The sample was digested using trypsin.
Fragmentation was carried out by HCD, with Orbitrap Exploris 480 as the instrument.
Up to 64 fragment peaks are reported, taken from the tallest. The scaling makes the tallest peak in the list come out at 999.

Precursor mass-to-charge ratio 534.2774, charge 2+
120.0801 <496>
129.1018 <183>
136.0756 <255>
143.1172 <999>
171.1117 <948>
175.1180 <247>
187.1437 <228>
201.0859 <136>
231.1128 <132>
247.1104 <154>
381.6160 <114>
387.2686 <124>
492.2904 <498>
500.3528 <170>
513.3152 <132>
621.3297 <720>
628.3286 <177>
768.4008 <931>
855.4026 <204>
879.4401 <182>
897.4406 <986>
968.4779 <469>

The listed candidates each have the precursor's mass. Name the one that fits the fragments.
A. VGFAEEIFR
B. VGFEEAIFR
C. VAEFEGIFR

C
b and y ions matched to peaks: 2 for A, 2 for B and 7 for C.

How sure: 0.99
Ions assigned: 143.1172: a2; 897.4406: y7; 171.1117: b2; 768.4008: y6; 621.3297: y5; 492.2904: y4; 120.0801: imm. F; 968.4779: y8; 175.1180: y1; 201.0859: internal AE